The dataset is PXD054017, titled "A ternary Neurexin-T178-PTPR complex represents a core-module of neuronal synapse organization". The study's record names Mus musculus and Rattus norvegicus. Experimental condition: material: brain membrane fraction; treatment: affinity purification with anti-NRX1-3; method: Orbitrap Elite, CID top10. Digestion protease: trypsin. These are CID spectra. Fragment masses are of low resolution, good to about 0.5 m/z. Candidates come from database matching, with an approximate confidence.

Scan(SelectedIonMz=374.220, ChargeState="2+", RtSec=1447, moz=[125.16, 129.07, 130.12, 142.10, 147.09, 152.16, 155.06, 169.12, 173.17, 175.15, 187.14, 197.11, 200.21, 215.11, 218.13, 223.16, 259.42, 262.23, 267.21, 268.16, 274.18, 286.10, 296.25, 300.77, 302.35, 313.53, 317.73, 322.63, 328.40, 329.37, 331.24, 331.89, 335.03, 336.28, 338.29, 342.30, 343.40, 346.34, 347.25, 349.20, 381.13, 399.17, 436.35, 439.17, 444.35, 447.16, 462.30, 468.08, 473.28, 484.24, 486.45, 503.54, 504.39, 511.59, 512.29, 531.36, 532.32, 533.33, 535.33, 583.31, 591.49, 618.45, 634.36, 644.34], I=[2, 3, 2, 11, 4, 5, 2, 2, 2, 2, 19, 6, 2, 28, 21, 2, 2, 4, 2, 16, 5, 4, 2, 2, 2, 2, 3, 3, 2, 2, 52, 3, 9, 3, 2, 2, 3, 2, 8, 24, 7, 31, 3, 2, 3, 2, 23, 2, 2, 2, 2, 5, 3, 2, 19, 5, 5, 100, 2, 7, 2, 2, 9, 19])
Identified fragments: 262.23 y2+; 349.20 y3+; 462.30 y4+; 533.33 y5+; 267.21 y5++; 634.36 y6+; 317.73 y6++; 215.11 b2+; 286.10 b3+; 399.17 b4+; 331.24 y3-H2O+; 444.35 y4-H2O+; 197.11 b2-H2O+; 268.16 b3-H2O+; 187.14 a2+
Candidates:
1) LTALSSR, 0.99
Molecular formula: C31H58N10O11
Calculated monoisotopic mass: 746.4287 Da
Backbone bonds with an ion: 5 of 6
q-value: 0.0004
Organism: Mus musculus